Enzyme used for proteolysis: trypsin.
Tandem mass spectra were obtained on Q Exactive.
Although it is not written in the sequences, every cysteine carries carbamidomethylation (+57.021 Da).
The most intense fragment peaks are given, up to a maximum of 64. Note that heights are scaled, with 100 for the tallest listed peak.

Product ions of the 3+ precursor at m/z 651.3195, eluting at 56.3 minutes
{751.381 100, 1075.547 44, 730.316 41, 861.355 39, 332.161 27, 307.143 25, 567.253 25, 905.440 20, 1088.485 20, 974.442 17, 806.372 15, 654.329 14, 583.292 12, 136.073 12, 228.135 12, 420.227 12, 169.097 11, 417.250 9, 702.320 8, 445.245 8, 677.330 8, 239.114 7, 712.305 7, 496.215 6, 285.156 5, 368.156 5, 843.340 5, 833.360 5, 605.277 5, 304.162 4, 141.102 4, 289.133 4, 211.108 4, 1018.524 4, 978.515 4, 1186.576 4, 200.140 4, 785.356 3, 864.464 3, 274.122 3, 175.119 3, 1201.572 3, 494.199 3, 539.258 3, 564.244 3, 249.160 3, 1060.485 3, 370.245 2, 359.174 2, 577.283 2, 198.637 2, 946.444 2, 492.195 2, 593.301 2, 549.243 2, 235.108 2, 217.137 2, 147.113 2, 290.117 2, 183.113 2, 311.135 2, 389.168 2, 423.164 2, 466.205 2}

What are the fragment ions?
141.102 [int. PA-CO], 147.113 [y1+], 169.097 [int. PA], 235.108 [int. AY], 239.114 [b2+], 274.122 [int. IC], 289.133 [y2-H2O+], 290.117 [y2-NH3+], 307.143 [y2+], 332.161 [int. PAY], 359.174 [int. MLN], 368.156 [b3+], 420.227 [y3+], 445.245 [int. IPAY], 466.205 [int. HEQA], 496.215 [b4+], 539.258 [a5+], 549.243 [b5-H2O+], 567.253 [b5+], 583.292 [y4+], 605.277 [int. PAYIC], 654.329 [y5+], 702.320 [a6+], 712.305 [b6-H2O+], 730.316 [b6+], 751.381 [y6+], 833.360 [a7+], 843.340 [b7-H2O+], 861.355 [b7+], 864.464 [y7+], 946.444 [a8+], 974.442 [b8+], 978.515 [y8+], 1060.485 [a9+], 1088.485 [b9+], 1201.572 [b10+]

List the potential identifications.
THEQAYMLNIPAYICK, probability 99%
Likely co-fragmented peptide: VQGLVEIMEER (2+, m/z 651.84): 175.119 [y1+], 228.135 [b2+], 285.156 [b3+], 304.162 [y2+], 564.244 [y4+], 677.330 [y5+], 806.372 [y6+], 905.440 [y7+], 1018.524 [y8+], 1075.547 [y9+]